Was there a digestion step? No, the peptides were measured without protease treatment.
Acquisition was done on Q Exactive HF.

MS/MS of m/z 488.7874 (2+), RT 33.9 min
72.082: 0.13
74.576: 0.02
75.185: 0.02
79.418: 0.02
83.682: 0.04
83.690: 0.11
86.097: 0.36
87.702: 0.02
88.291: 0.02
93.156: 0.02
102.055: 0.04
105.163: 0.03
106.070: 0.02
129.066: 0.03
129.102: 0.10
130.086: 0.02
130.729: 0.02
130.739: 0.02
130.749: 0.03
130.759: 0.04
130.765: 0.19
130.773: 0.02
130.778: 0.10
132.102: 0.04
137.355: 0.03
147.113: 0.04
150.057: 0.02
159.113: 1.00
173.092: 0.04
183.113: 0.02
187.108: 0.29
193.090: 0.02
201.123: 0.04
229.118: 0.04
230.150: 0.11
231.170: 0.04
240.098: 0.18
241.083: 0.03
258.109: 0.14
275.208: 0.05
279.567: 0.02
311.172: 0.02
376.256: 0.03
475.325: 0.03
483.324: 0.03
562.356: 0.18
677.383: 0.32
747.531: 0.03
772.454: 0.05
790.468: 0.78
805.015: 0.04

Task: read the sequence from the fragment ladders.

Taking the precursor at m/z 488.7874 with its charge of 2+, we get a neutral mass of 975.560 Da.

Series: y; read from: C-terminus; start: water plus a proton (19.018):
y1 147.113: +128.095 = K
y2 275.208: +128.095 = K
y3 376.256: +101.048 = T
y4 475.325: +99.069 = V
y5 562.356: +87.031 = S
y6 677.383: +115.027 = D
y7 790.468: +113.085 = L/I
From the end of the y ladder to the whole peptide (MH+): 186.10 = tentatively S + V, order unknown

These singly charged ions give only part of the sequence: [186.10 Da]LDSVTKK. Any L could be I.

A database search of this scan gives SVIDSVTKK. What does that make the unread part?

186.10: SV, 186.100 by calculation
The whole peptide comes to 975.560 Da, against 975.560 measured.

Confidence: 0.99
Ion assignments: 147.113 (y1), 275.208 (y2), 376.256 (y3), 475.325 (y4), 562.356 (y5), 677.383 (y6), 790.468 (y7), 187.108 (b2), 129.102 (y1-H2O), 130.086 (y1-NH3), 772.454 (y7-H2O), 159.113 (a2), 183.113 (internal VT-H2O), 201.123 (internal VT), 229.118 (internal ID), 230.150 (internal TK), 72.082 (imm. V), 86.097 (imm. L/I)